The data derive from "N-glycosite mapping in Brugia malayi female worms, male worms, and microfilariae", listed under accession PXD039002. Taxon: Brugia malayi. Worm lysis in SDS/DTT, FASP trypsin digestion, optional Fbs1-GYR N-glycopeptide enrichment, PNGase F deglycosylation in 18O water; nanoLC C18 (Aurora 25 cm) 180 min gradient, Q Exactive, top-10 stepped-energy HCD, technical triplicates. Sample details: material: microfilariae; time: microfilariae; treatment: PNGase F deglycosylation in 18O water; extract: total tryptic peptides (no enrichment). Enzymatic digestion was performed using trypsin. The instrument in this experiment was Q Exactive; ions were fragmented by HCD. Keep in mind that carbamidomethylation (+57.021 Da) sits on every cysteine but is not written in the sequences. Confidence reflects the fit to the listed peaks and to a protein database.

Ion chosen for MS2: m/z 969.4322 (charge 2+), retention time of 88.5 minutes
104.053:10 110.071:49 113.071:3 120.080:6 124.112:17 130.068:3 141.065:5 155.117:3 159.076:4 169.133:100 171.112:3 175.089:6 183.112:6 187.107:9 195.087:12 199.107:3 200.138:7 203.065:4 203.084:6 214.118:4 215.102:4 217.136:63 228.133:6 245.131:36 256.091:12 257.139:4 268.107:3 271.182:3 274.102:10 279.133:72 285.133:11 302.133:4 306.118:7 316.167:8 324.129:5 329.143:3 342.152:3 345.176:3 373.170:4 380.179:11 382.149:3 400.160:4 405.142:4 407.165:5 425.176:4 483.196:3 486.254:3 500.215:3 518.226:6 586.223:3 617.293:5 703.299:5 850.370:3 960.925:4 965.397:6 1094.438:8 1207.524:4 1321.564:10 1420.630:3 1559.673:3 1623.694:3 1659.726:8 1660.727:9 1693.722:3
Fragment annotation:
279.13 → y2
380.18 → y3
703.30 → y6
850.37 → y7
965.40 → y8
1094.44 → y9
1207.52 → y10
1321.56 → y11
1420.63 → y12
1693.72 → y15
245.13 → b2
316.17 → b3
518.23 → b5
617.29 → b6
1659.73 → b15
500.22 → b5-18
217.14 → a2
141.07 → int. AS-18
159.08 → int. AS
171.11 → int. TP-28
175.09 → int. MA-28
187.11 → int. DV-28
195.09 → int. HG
199.11 → int. TP
200.14 → int. NL-28
203.07 → int. SD
203.08 → int. MA
214.12 → int. VN
215.10 → int. DV
228.13 → int. NL
256.09 → int. ASD-18
257.14 → int. FH-28
274.10 → int. ASD
285.13 → int. FH
302.13 → int. SDV
306.12 → int. HGE-18
324.13 → int. HGE
329.14 → int. DVN
342.15 → int. FHG
373.17 → int. ASDV
400.16 → int. DFH
405.14 → int. MASD
425.18 → int. HGET
104.05 → imm(M)
110.07 → imm(H)
120.08 → imm(F)
1660.73 → b15 iso1
Ranked matches:
* LMASDVNLEDFHGETPY 99%
Mods: none | Mass error: -0.7 ppm | Intensity explained: 74% | Backbone bonds with an ion: 11 of 16 | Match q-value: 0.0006 | From protein: Calreticulin (bma-crt-1, A0A0J9XSV8) | Location: 127-143 | Taxon: Brugia malayi | Measured neutral mass: 1936.850 Da | Order not shown by the fragments: L1-M2, S4-D5, H12-E14, P16-Y17